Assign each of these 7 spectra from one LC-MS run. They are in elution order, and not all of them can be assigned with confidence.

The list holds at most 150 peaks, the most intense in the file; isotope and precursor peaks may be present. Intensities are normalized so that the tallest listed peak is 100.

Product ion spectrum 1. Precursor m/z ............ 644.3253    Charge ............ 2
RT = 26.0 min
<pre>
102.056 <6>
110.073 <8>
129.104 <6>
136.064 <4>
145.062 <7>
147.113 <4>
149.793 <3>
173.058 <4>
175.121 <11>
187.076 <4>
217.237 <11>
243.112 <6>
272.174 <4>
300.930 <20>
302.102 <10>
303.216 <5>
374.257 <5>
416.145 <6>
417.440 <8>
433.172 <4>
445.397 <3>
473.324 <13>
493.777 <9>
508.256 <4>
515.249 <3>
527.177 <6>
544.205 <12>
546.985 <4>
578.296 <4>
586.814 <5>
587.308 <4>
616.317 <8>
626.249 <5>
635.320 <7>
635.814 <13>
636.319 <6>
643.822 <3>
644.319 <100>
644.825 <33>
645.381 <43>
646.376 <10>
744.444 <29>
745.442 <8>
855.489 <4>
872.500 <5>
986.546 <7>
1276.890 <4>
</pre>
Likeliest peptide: N[Deamidated]GENQVGDVAKR
Confidence: confident
Peak annotations:
y1: 175.12
y2: 303.22
y3: 374.26
y4: 473.32
y7: 744.44
y8: 872.50
y9: 986.55
y9²⁺: 493.78
y11²⁺: 586.81
b2: 173.06
b3: 302.10
b4: 416.15
b5: 544.21
y8-NH3: 855.49
y11-NH3²⁺: 578.30
b5-NH3: 527.18
b6-NH3: 626.25
a2: 145.06
precursor-H2O²⁺: 635.32
precursor-NH3²⁺: 635.81
int(NQ): 243.11
imm(E): 102.06
precursor-NH3²⁺ isotope: 636.32
y7 isotope: 745.44

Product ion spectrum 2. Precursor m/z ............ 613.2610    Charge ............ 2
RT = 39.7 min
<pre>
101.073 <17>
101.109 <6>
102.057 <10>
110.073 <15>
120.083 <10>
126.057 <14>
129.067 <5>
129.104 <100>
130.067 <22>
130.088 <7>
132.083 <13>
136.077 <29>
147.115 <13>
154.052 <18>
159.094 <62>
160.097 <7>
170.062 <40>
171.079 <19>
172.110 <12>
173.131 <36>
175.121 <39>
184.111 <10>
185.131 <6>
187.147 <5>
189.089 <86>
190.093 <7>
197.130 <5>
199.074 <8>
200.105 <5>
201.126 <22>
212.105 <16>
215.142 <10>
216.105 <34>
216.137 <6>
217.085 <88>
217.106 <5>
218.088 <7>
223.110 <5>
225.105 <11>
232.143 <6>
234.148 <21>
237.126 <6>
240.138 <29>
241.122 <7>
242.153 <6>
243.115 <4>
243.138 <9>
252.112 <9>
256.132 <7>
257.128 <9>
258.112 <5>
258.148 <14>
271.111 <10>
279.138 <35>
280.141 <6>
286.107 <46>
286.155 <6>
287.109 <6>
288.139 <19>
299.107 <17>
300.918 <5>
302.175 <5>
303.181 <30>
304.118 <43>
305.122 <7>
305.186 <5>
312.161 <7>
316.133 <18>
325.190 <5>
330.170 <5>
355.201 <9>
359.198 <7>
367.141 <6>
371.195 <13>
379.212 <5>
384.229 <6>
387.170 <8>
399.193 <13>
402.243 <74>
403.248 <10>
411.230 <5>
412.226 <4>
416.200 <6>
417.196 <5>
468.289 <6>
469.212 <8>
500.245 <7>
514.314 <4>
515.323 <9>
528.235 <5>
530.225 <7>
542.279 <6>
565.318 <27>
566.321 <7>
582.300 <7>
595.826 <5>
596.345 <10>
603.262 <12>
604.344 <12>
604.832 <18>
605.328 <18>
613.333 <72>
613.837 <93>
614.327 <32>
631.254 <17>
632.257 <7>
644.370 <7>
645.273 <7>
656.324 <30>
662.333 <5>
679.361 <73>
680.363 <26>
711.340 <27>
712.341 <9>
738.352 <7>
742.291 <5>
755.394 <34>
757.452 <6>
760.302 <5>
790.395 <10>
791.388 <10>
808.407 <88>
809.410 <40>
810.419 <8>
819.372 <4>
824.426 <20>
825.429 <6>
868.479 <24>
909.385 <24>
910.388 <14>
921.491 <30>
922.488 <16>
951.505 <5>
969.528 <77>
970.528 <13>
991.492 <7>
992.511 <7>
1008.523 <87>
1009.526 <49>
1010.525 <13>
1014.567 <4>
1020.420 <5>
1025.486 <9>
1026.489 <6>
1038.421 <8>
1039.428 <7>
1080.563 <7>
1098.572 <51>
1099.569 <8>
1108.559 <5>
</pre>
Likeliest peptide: WETYDNHPY at M+1
Confidence: fairly confident
Peak annotations:
y2: 279.14
y3: 416.20
y5: 645.27
y7: 909.39
y8: 1038.42
b2: 316.13
y8-H2O: 1020.42
a2: 288.14
imm(E): 102.06
imm(H): 110.07
imm(Y): 136.08
imm(W): 159.09
imm(W) isotope: 160.10
y2 isotope: 280.14
y7 isotope: 910.39
y8 isotope: 1039.43

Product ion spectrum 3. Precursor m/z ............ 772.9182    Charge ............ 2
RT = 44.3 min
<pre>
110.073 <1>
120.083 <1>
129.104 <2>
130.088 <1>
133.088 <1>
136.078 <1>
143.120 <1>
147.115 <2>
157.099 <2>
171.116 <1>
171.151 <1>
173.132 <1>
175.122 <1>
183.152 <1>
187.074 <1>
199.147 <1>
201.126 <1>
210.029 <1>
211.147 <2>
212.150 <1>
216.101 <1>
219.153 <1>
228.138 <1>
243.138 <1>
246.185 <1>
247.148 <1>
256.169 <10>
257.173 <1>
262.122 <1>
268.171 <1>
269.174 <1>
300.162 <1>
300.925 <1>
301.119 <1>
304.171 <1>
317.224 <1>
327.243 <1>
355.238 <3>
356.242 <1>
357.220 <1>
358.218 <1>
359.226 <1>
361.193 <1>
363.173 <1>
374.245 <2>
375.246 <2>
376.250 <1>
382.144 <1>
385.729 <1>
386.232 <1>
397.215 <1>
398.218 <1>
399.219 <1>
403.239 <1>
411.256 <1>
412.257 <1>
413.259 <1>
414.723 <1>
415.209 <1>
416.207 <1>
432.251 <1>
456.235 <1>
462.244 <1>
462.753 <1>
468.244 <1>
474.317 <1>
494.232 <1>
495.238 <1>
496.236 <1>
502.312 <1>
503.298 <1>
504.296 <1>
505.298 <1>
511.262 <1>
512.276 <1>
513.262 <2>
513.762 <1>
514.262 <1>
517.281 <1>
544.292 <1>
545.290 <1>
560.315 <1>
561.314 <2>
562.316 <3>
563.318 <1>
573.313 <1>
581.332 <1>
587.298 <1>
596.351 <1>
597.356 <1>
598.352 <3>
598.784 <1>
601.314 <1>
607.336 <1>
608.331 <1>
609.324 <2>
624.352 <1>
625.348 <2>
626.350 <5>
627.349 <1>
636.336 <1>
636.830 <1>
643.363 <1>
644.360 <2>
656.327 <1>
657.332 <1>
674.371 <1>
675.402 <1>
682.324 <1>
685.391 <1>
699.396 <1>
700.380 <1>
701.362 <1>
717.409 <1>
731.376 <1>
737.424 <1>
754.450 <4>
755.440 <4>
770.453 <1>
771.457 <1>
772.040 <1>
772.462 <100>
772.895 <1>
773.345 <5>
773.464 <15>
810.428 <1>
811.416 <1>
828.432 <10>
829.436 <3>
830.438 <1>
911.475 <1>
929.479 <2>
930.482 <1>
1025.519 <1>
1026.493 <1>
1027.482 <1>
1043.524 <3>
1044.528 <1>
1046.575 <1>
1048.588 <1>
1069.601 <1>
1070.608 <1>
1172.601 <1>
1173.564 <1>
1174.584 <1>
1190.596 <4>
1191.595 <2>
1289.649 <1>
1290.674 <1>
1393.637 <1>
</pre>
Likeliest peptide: GVVVFNTPGGNAN[Deamidated]AVK
Confidence: fairly confident
Peak annotations:
y1: 147.12
y2: 246.19
y3: 317.22
y4: 432.25
y8: 731.38
y9: 828.43
y9²⁺: 414.72
y10: 929.48
y11: 1043.52
y12: 1190.60
b2: 157.10
b3: 256.17
b4: 355.24
b5: 502.31
b7: 717.41
y1-NH3: 130.09
y7-NH3: 657.33
y10-H2O²⁺: 456.24
y11-NH3: 1026.49
y11-H2O²⁺: 513.26
y12-NH3: 1173.56
y13-H2O²⁺: 636.34
b7-H2O: 699.40
b7-NH3: 700.38
b10-NH3: 911.48
b11-NH3: 1025.52
a2: 129.10
a4: 327.24
a5: 474.32
int(NAN[Deamidated]): 301.12
int(VFN): 361.19
int(FNT): 363.17
int(VFNT): 462.24
imm(F): 120.08
b3 isotope: 257.17
b4 isotope: 356.24
y11-H2O²⁺ isotope: 513.76
y11-H2O²⁺ 2nd isotope: 514.26
y9 isotope: 829.44
y9 2nd isotope: 830.44
y10 isotope: 930.48
y11 isotope: 1044.53
y12 isotope: 1191.60

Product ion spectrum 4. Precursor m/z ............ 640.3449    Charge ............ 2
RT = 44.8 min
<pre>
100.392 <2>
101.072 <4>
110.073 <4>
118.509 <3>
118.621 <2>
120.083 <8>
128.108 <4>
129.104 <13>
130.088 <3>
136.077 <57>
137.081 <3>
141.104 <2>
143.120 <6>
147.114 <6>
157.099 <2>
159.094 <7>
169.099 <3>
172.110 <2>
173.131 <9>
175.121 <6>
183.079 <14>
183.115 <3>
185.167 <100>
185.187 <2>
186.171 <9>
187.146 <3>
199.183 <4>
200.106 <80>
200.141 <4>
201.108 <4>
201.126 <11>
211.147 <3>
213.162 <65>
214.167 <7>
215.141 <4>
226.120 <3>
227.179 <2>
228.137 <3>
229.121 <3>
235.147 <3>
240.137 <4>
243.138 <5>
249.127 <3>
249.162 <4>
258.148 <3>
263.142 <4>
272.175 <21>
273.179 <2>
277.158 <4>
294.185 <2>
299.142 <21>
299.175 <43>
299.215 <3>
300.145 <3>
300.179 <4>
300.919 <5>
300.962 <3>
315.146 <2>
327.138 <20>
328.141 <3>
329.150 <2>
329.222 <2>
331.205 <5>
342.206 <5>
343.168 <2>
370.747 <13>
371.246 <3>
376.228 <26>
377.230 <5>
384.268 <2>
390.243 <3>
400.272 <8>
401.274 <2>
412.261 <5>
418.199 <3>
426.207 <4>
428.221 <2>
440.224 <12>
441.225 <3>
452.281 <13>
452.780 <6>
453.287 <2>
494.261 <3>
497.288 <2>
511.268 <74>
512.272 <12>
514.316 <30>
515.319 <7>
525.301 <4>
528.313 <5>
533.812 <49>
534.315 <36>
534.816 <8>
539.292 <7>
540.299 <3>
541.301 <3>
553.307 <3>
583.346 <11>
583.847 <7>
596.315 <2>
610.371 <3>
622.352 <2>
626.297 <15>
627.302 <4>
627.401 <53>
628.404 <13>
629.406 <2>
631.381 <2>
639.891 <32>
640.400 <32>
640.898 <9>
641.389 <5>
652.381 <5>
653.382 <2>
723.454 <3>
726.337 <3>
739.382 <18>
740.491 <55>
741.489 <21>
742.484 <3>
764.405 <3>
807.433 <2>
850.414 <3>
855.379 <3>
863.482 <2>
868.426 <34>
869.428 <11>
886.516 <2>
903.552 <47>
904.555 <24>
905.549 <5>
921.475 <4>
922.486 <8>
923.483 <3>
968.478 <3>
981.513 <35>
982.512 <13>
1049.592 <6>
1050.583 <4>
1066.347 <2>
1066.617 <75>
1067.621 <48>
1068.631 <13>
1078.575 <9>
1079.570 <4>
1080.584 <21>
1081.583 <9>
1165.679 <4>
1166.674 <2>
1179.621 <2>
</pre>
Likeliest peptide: AQVIEIDPAN[Ammonia-loss]AR
Confidence: leaning
Peak annotations:
y1: 175.12
y5: 511.27
y6: 626.30
y7: 739.38
y8: 868.43
y9: 981.51
y10: 1080.58
b2: 200.11
b3: 299.18
b4: 412.26
b5: 541.30
y8-H2O: 850.41
y8-NH3²⁺: 426.21
y11-NH3²⁺: 596.32
b2-NH3: 183.08
a2: 172.11
a4: 384.27
int(VIE): 342.21
imm(Q): 101.07
b2 isotope: 201.11
b3 isotope: 300.18
y5 isotope: 512.27
y6 isotope: 627.30
y8 isotope: 869.43
y9 isotope: 982.51
y10 isotope: 1081.58

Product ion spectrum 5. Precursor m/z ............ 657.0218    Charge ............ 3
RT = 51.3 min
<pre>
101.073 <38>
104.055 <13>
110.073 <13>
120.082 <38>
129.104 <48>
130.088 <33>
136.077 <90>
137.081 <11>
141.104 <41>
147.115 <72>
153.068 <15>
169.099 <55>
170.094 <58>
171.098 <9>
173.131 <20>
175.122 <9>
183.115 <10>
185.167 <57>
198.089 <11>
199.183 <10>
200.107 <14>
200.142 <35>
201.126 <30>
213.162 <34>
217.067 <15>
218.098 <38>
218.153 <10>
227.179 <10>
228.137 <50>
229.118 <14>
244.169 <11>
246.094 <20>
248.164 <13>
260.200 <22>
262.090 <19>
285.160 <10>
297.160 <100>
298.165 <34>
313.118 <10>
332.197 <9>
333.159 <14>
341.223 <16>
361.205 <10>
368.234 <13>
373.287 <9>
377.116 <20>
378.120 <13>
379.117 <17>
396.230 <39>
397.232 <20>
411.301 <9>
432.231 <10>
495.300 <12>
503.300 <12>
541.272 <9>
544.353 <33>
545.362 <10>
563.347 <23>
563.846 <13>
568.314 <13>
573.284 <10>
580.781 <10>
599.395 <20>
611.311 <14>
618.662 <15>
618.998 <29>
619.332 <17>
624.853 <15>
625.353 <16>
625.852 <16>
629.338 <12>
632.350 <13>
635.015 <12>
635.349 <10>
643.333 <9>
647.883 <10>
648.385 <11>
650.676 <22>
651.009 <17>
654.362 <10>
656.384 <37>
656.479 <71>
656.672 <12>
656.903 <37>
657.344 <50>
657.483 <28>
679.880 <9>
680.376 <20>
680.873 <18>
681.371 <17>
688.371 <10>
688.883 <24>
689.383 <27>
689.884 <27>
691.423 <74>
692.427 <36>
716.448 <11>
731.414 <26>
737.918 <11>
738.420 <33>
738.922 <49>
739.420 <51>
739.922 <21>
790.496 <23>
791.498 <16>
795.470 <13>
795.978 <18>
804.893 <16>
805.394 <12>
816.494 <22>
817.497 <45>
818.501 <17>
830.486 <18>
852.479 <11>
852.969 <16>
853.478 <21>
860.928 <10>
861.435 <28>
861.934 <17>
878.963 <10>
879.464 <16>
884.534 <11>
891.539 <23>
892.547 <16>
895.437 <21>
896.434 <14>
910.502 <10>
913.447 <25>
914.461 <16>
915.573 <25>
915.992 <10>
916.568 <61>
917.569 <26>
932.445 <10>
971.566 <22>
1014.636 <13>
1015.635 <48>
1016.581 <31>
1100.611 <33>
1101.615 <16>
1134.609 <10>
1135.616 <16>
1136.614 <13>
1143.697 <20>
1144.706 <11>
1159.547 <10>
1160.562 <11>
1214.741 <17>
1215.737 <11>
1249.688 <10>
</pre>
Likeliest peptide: KGGNPSLDGSYTVFGQVIK at M+2
Confidence: confident
Peak annotations:
y1: 147.12
y2: 260.20
y4²⁺: 244.17
y5: 544.35
y6: 691.42
y7: 790.50
y8: 891.54
b7: 654.36
b10: 913.45
b16²⁺: 804.89
y1-H2O: 129.10
y1-NH3: 130.09
b2-NH3: 169.10
b4-H2O²⁺: 170.09
b10-H2O: 895.44
b12-H2O: 1159.55
precursor-NH3³⁺: 650.68
int(GQV): 285.16
int(FGQ): 333.16
int(QVI): 341.22
int(VFGQ): 432.23
imm(Q): 101.07
imm(F): 120.08
imm(Y): 136.08
imm(Y) isotope: 137.08
y5 isotope: 545.36
precursor-NH3³⁺ isotope: 651.01
y6 isotope: 692.43
y7 isotope: 791.50
b16²⁺ isotope: 805.39
y8 isotope: 892.55
b10-H2O isotope: 896.43

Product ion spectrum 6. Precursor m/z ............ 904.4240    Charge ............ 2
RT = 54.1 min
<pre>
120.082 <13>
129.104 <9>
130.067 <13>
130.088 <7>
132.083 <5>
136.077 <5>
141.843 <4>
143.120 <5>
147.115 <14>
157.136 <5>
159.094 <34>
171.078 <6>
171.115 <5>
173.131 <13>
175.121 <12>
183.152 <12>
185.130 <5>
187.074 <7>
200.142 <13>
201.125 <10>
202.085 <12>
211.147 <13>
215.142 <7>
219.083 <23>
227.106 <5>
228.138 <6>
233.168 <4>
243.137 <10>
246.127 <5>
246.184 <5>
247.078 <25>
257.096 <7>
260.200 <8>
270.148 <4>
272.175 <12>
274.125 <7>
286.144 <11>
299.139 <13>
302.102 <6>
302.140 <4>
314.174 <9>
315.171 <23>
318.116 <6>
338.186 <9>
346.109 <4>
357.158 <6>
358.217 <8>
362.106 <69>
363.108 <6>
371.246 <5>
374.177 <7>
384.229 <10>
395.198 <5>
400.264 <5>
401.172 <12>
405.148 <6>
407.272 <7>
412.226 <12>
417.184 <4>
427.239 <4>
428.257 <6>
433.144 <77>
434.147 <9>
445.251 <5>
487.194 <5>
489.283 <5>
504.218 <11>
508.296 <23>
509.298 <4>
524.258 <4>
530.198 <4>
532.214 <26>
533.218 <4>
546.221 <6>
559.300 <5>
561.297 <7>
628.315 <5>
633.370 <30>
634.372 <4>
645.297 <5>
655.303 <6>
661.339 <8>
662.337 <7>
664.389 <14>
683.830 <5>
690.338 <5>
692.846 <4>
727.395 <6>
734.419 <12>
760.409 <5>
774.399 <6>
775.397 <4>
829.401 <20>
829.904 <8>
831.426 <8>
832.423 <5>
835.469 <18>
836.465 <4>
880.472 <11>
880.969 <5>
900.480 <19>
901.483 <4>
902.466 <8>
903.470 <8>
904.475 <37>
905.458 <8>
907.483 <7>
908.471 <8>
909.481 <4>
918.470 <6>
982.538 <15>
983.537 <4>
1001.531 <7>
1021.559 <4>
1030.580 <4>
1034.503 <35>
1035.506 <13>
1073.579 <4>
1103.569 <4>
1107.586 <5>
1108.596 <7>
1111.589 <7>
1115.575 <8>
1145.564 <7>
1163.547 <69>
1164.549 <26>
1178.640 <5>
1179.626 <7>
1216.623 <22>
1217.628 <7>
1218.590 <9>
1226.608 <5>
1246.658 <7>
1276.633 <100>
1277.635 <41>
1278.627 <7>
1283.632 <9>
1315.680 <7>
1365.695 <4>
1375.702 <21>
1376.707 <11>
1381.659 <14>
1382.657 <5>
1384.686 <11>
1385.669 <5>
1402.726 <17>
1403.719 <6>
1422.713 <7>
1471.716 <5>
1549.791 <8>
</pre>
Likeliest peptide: DMDAVLEN[Ammonia-loss]GSEGVGLYR
Confidence: leaning
Peak annotations:
y1: 175.12
y2: 338.19
y4: 508.30
y6: 664.39
y8: 880.47
y10: 1034.50
y11: 1163.55
y12: 1276.63
y13: 1375.70
b2: 247.08
b3: 362.11
b4: 433.14
b5: 532.21
b6: 645.30
a2: 219.08
a4: 405.15
a5: 504.22
int(DAV): 286.14
int(MDA): 318.12
int(MDAV): 417.18
imm(Y): 136.08
b3 isotope: 363.11
b4 isotope: 434.15
y4 isotope: 509.30
b5 isotope: 533.22
y10 isotope: 1035.51
y11 isotope: 1164.55
y12 isotope: 1277.64
y12 2nd isotope: 1278.63
y13 isotope: 1376.71

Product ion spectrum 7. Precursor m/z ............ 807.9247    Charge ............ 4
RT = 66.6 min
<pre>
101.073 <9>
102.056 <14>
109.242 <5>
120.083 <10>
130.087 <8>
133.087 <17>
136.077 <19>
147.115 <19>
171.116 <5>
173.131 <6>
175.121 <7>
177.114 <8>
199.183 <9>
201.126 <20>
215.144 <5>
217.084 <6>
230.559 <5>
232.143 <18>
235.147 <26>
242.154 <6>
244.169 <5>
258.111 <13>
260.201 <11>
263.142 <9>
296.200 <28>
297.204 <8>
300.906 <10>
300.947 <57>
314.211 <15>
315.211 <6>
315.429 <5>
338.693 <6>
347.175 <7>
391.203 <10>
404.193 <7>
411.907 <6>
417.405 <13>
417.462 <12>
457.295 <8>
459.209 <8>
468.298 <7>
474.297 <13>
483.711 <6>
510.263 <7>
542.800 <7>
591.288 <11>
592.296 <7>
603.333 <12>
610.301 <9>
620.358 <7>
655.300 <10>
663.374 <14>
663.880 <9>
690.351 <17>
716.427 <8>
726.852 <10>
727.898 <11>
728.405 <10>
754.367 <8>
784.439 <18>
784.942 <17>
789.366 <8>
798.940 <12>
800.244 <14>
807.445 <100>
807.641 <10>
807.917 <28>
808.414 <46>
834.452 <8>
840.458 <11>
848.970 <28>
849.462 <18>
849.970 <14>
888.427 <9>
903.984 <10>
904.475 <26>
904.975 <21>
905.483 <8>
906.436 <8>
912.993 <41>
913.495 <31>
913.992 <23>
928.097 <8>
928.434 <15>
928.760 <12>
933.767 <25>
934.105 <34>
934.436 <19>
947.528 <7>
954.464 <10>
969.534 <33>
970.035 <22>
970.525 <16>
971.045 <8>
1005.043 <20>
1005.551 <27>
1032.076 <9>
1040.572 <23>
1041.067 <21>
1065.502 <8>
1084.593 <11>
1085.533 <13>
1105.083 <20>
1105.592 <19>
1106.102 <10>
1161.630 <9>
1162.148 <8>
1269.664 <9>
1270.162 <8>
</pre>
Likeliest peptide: YVQEAVSEIEAAIQELELQHIDVYGRPK at M+1
Confidence: fairly confident
Peak annotations:
y1: 147.12
y2: 244.17
y4: 457.30
y5: 620.36
y7: 834.45
y8: 947.53
y9: 1084.59
y9²⁺: 542.80
y11²⁺: 663.37
y12²⁺: 727.90
y13²⁺: 784.44
y14²⁺: 848.97
y15²⁺: 912.99
y16²⁺: 969.53
y17²⁺: 1005.04
y18²⁺: 1040.57
y19²⁺: 1105.08
y20²⁺: 1161.63
y22²⁺: 1269.66
b2: 263.14
b3: 391.20
b5: 591.29
b6: 690.35
b8: 906.44
y1-NH3: 130.09
y5-NH3: 603.33
y14-NH3²⁺: 840.46
y15-H2O²⁺: 903.98
y15-NH3²⁺: 904.48
y18-NH3²⁺: 1032.08
b8-H2O: 888.43
a2: 235.15
int(SE): 217.08
int(IQ): 242.15
int(QE): 258.11
int(SEIE): 459.21
imm(Q): 101.07
imm(E): 102.06
imm(Y): 136.08
b5 isotope: 592.30
y11²⁺ isotope: 663.88
y12²⁺ isotope: 728.41
y13²⁺ isotope: 784.94
y15-NH3²⁺ isotope: 904.98
y15-NH3²⁺ 2nd isotope: 905.48
y15²⁺ isotope: 913.50
y15²⁺ 2nd isotope: 913.99
y16²⁺ isotope: 970.04
y17²⁺ isotope: 1005.55
y18²⁺ isotope: 1041.07
y19²⁺ isotope: 1105.59
y19²⁺ 2nd isotope: 1106.10
y22²⁺ isotope: 1270.16

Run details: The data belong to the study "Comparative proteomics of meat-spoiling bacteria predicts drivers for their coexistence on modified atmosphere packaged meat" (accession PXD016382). Sample details: material: bacterial cells; medium: meat simulation medium; time: exponential growth phase. The protease here was trypsin. Precursors were fragmented using HCD; instrument: Q Exactive HF-X.